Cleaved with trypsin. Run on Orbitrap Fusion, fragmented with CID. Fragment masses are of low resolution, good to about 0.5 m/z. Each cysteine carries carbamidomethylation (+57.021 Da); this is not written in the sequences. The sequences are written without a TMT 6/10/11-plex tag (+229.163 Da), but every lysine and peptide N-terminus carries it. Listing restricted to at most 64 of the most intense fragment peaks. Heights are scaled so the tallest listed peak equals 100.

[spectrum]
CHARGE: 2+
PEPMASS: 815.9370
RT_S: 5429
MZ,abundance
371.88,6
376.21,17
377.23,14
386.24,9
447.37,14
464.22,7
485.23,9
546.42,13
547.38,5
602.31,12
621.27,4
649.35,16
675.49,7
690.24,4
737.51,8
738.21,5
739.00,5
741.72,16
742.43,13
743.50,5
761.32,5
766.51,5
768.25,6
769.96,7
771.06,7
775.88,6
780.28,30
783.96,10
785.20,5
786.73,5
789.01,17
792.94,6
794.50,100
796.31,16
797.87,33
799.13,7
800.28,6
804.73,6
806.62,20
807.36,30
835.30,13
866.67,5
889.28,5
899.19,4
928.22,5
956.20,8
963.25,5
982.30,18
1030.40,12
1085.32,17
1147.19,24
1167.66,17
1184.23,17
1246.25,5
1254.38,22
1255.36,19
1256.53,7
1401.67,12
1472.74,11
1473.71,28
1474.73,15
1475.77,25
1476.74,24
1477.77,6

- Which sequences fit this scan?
    FSGQFCEVAK: 0.99

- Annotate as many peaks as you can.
  376.21: y1, 447.37: y2, 464.22: b2, 546.42: y3, 547.38: y3 isotope, 621.27: a4, 649.35: b4, 675.49: y4, 768.25: a5, 796.31: b5, 806.62: precursor-H2O(2+), 835.30: y5, 956.20: b6, 982.30: y6, 1085.32: b7, 1167.66: y8, 1254.38: y9, 1255.36: y9 isotope

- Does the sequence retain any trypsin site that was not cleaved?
  No site was missed.

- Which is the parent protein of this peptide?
  Protein crumbs homolog 2 (CRB2, Q5IJ48), residues 1203 to 1212.